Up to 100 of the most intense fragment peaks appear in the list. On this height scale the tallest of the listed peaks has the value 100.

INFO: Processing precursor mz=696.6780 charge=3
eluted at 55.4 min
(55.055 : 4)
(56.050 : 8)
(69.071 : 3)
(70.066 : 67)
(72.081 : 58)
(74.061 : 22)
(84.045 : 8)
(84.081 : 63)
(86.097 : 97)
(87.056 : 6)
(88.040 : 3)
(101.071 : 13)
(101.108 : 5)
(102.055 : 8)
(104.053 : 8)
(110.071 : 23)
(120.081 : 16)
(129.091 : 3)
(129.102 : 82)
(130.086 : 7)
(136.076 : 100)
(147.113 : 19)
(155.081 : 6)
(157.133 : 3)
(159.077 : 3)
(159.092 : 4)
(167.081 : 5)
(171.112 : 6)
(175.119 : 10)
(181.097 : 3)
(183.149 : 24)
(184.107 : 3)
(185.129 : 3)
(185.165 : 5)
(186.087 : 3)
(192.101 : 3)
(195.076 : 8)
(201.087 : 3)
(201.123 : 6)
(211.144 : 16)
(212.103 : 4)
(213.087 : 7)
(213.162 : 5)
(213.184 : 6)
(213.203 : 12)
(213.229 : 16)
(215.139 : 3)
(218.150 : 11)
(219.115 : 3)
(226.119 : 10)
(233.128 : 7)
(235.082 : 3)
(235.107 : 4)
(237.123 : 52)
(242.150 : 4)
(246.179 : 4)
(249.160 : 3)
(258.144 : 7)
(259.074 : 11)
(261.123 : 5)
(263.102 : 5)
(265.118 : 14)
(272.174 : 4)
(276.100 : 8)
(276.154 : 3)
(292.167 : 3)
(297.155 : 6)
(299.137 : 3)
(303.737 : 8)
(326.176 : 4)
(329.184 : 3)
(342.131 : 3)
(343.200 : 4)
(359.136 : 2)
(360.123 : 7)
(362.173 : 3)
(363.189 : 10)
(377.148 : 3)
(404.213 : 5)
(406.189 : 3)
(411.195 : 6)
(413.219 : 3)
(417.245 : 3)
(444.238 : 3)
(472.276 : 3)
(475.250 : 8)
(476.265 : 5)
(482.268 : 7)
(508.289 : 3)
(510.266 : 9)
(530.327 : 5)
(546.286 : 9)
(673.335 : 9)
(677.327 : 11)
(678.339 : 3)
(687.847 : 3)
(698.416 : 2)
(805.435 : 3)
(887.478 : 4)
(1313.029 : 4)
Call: TYPGAAGGVYYTPLMAAGEAK
Confidence: good, 90%
Calculated mass: 2087.0034 Da
Residues whose order the peaks leave open: T1-Y2, G4-T12, P13-L14, G18-E19
Peak annotations:
P immonium: 70.066
V immonium: 72.081
y1++: 74.061
E-H2O immonium: 84.045
K-NH3 immonium: 84.081
L/I immonium: 86.097
K immonium: 101.108
E immonium: 102.055
M immonium: 104.053
y1-H2O+: 129.102
y1-NH3+: 130.086
Y immonium: 136.076
y1+: 147.113
PG internal: 155.081
PL-CO internal: 183.149
AGG internal: 186.087
EA internal: 201.087
y2-NH3+: 201.123
PL internal: 211.144
y2+: 218.150
PGA internal: 226.119
YP-CO internal: 233.128
a2+: 237.123
YP internal: 261.123
b2+: 265.118
PGAA internal: 297.155
y3-H2O+: 329.184
b3+: 362.173
y4+: 404.213
PLMA internal: 413.219
y9++: 444.238
y5+: 475.250
y6+: 546.286
y7+: 677.327

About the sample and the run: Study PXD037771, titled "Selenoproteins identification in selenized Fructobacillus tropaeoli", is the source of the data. Sample origin: Fructobacillus tropaeoli. Sample conditions: strain: CRL 2034; material: cell-free extract; medium: MRSf; time: 24 h growth; extract: size-exclusion chromatography selenium peak fraction, trypsin digest. Proteolytic enzyme: trypsin. The instrument was Q Exactive HF, and the fragmentation method was HCD.